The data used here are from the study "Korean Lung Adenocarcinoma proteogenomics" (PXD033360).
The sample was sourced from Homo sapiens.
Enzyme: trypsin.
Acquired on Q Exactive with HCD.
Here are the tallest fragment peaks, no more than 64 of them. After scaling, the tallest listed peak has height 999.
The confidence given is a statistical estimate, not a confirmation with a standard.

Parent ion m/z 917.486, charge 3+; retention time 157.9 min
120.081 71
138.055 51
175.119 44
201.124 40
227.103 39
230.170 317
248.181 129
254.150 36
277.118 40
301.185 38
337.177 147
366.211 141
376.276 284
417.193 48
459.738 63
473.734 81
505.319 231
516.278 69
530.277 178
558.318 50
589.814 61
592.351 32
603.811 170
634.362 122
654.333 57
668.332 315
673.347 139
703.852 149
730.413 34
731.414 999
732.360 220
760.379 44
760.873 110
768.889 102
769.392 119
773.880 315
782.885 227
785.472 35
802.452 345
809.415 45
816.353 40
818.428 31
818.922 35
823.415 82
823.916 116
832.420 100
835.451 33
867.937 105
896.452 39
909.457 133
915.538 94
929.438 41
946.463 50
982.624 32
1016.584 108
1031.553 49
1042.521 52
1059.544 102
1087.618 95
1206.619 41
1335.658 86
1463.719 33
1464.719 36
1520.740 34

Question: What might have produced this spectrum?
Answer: (tmt)-GRDDC(cam)LLFEAGTVATLAPEEK(tmt) (confident, 99%)

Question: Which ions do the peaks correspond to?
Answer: 376.276 [y1] | 505.319 [y2] | 634.362 [y3] | 731.414 [y4] | 366.211 [y4^2] | 802.452 [y5] | 915.538 [y6] | 1016.584 [y7] | 1087.618 [y8] | 558.318 [b3] | 673.347 [b4] | 337.177 [b4^2] | 417.193 [b5^2] | 946.463 [b6] | 473.734 [b6^2] | 1059.544 [b7] | 530.277 [b7^2] | 1206.619 [b8] | 603.811 [b8^2] | 1335.658 [b9] | 668.332 [b9^2] | 703.852 [b10^2] | 1463.719 [b11] | 732.360 [b11^2] | 782.885 [b12^2] | 832.420 [b13^2] | 867.937 [b14^2] | 816.353 [b5-NH3] | 929.438 [b6-NH3] | 1042.521 [b7-NH3] | 773.880 [b12-H2O^2] | 823.415 [b13-H2O^2] | 909.457 [b15-H2O^2] | 1031.553 [a7] | 201.124 [internal TV] | 227.103 [internal PE] | 277.118 [internal FE] | 120.081 [F immonium] | 230.170 [tag ion] | 823.916 [b13-H2O^2+i] | 1464.719 [b11+i]

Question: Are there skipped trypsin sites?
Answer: After R2; 1 in total.